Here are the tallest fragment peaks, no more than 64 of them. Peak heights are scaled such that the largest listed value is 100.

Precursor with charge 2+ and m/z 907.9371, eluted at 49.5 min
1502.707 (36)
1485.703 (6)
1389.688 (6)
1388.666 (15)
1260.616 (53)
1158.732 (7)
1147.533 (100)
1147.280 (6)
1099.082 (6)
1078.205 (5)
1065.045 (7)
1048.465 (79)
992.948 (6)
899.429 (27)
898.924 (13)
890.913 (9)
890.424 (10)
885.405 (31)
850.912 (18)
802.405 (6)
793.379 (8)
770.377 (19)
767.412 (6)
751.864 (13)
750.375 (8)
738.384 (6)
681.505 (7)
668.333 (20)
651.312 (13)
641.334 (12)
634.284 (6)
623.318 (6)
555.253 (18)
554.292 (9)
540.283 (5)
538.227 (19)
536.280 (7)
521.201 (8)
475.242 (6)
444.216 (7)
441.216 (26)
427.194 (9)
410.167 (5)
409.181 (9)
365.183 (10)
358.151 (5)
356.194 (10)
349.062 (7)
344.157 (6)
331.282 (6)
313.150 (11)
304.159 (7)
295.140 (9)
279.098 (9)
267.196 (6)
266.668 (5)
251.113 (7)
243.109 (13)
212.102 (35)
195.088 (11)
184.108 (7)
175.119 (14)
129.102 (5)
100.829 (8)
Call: NPTNQIVYDETVHER - 99%
Modified residues: none | Calculated monoisotopic mass: 1813.8595 Da | Matched intensity: 79% | Observed mass: 1813.860 Da
Fragment assignments: [(175.119, "y1"), (184.108, "a2"), (212.102, "b2"), (243.109, "internal-NQ"), (279.098, "internal-YD"), (295.140, "b3-H2O"), (304.159, "y2"), (313.150, "b3"), (344.157, "internal-TNQ"), (356.194, "internal-NQI"), (409.181, "b4-H2O"), (410.167, "b4-NH3"), (427.194, "b4"), (441.216, "y3"), (538.227, "b5-NH3"), (540.283, "y4"), (554.292, "internal-PTNQI"), (555.253, "b5"), (623.318, "y5-H2O"), (641.334, "y5"), (651.312, "b6-NH3"), (668.333, "b6"), (750.375, "b7-NH3"), (751.864, "y12++"), (767.412, "b7"), (770.377, "y6"), (793.379, "y13-H2O++"), (850.912, "y14++"), (885.405, "y7"), (898.924, "precursor-H2O++"), (899.429, "precursor-NH3++"), (1048.465, "y8"), (1147.533, "y9"), (1260.616, "y10"), (1388.666, "y11"), (1485.703, "y12-NH3"), (1502.707, "y12")]

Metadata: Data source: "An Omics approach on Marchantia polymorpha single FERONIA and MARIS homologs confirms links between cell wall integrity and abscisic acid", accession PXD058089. The material is from Marchantia polymorpha. Sample conditions: run type: fraction series; material: thallus with rhizoids; pooled conditions: Tak-1, Tak-2, Mpfer-1, Mpmri-1; extract: strong cation exchange fractionation; fraction: SCX fraction 8. Proteins were subjected to digestion with trypsin. The measurements used Q Exactive Plus as the mass spectrometer and HCD for fragmentation.